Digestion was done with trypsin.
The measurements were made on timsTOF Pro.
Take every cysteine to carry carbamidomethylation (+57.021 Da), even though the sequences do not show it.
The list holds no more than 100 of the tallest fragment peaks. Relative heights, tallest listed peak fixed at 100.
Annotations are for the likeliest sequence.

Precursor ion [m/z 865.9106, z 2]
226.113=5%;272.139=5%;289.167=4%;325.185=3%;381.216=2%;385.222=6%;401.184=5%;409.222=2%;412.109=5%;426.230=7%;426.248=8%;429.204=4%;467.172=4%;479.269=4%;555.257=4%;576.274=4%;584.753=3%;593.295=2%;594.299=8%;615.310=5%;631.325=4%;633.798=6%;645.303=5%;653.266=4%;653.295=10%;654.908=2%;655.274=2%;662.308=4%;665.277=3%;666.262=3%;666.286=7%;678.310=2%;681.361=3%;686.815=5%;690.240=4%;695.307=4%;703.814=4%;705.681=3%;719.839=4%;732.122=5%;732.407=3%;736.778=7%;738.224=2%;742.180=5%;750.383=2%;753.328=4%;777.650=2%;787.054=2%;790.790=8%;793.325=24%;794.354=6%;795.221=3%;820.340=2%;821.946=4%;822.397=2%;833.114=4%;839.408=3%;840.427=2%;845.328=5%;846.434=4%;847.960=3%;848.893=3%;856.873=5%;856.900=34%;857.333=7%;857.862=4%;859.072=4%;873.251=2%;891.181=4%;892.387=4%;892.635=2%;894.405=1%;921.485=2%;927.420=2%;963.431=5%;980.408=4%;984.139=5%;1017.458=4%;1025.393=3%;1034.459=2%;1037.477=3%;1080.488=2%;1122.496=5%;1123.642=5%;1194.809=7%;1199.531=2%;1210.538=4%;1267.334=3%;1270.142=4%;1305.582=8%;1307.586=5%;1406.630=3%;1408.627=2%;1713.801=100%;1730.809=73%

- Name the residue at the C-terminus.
  Residue: arginine (R).

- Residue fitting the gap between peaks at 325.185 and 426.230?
  Here the gap is 101.045, a match for threonine (T) with its residue mass of 101.048.

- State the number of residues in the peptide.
  16 residues long.

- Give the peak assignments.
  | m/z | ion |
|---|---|
| 272.139 | y2-NH3 |
| 289.167 | y2 |
| 325.185 | b3 |
| 401.184 | y3-NH3 |
| 426.230 | b4 |
| 593.295 | b6-NH3 |
| 653.295 | y12^2 |
| 665.277 | y5 |
| 695.307 | y13-NH3^2 |
| 703.814 | y13^2 |
| 750.383 | b8-H2O |
| 793.325 | y6 |
| 822.397 | b9-NH3 |
| 856.900 | parent-H2O^2 |
| 892.387 | y7 |
| 921.485 | b10-NH3 |
| 963.431 | y8 |
| 1017.458 | y9-NH3 |
| 1034.459 | y9 |
| 1305.582 | y12 |
| 1406.630 | y13 |
| 1730.809 | parent |

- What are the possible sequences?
  QPVTPSSAAVQCSENR
Probability correct: 0.99

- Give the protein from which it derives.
  Zona pellucida sperm-binding protein 3 (ZP3, Q92017, Cyprinus carpio), residues 110 to 125.

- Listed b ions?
  b3 and b4.

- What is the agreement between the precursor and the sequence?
  The computed m/z is 865.9099; the error is therefore +0.8 ppm.

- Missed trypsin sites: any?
  No missed sites.